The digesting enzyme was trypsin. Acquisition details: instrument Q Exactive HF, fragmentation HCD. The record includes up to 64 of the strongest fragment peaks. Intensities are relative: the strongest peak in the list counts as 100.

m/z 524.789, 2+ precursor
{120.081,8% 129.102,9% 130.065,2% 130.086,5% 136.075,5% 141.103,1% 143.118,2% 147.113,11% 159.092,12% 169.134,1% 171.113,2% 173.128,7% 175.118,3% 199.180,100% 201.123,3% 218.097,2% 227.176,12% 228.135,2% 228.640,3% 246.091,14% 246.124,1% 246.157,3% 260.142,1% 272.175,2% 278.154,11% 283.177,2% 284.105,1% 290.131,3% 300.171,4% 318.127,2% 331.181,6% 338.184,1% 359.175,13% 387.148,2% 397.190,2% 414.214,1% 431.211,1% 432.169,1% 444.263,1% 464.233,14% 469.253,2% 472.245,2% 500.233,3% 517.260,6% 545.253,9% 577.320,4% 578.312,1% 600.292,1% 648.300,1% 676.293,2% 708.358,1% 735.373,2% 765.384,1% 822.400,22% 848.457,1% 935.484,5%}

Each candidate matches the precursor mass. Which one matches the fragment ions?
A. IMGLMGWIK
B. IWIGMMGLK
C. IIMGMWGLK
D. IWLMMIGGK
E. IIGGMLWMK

Option E: IIGGMLWMK. Count the b and y ions that match: 2 for A, 3 for B, 4 for C, 3 for D and 9 for E.

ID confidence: 99%
Labelled peaks:
147.113	y1 +K
278.154	y2 +M
464.233	y3 +W
577.320	y4 +L
708.358	y5 +M
765.384	y6 +G
822.400	y7 +G
935.484	y8 +I
227.176	b2 +II
129.102	y1-H2O
130.086	y1-NH3
260.142	y2-H2O
199.180	a2
143.118	IG-CO internal
171.113	IG internal
228.135	IGG internal
246.091	GGM internal
272.175	LW-CO internal
290.131	WM-CO internal
300.171	LW internal
318.127	WM internal
359.175	IGGM internal
431.211	MLW internal
159.092	imm. W